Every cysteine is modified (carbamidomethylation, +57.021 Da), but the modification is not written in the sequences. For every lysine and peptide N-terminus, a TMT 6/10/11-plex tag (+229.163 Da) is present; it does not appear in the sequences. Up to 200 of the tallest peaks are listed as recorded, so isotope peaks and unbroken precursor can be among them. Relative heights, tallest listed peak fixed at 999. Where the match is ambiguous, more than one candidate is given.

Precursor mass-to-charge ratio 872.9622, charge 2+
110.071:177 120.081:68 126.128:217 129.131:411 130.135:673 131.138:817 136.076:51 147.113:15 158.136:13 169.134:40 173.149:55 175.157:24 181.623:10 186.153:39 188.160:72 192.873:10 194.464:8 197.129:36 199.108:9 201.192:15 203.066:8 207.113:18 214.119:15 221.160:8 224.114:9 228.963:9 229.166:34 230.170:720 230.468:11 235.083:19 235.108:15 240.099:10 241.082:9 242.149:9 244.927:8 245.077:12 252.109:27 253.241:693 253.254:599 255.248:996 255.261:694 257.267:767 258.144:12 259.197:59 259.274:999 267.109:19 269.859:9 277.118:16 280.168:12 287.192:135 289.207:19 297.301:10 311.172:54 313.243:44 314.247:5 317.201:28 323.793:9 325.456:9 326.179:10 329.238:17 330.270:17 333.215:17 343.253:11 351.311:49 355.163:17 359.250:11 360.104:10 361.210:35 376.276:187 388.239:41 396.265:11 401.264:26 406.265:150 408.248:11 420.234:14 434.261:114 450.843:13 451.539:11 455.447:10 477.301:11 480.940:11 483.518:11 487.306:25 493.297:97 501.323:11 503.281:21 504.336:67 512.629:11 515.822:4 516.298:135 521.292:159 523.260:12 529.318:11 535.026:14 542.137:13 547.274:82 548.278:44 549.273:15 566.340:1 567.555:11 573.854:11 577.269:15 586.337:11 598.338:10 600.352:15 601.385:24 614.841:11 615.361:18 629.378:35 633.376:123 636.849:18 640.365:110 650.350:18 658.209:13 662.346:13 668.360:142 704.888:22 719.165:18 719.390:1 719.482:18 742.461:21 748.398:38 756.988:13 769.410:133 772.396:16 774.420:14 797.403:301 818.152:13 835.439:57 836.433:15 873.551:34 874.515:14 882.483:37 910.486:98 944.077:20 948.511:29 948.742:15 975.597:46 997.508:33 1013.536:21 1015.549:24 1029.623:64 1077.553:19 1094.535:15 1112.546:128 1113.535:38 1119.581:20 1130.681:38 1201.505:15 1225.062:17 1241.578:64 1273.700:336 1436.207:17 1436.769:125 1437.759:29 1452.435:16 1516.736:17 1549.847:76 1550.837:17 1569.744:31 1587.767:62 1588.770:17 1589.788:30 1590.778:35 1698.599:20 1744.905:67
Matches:
1) GFSFELSDEQK: near certain
Modifications: only the fixed ones
Precursor mass error: +0.8 ppm
Intensity explained: 40%
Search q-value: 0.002
Precursor neutral mass: 1743.910 Da
Cleavage: one end was not made by the enzyme
Peak annotations: 376.276 [y1 +K], 504.336 [y2 +Q], 633.376 [y3 +E], 748.398 [y4 +D], 835.439 [y5 +S], 948.511 [y6 +L], 1077.553 [y7 +E], 287.192 [b1 +G], 434.261 [b2 +F], 521.292 [b3 +S], 668.360 [b4 +F], 797.403 [b5 +E], 910.486 [b6 +L], 1112.546 [b8 +SD], 1241.578 [b9 +E], 359.250 [y1-NH3], 487.306 [y2-NH3], 615.361 [y3-H2O], 503.281 [b3-H2O], 650.350 [b4-H2O], 1094.535 [b8-H2O], 259.197 [a1], 406.265 [a2], 493.297 [a3], 640.365 [a4], 769.410 [a5], 1744.905 [precursor], 120.081 [immonium F], 230.170 [whole tag], 126.128 [reporter ion], 129.131 [reporter ion], 130.135 [reporter ion], 131.138 [reporter ion]

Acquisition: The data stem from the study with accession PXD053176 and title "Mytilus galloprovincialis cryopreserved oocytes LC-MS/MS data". Derived from Mytilus galloprovincialis. Sample conditions: material: oocytes; multiplexed conditions: seawater control, DMSO 1.5 M, ethylene glycol 1.5 M, each cryoprotectant with flash freezing or monitored slow freezing; fraction: 4. Protease: trypsin. Instrument = LTQ Orbitrap Elite.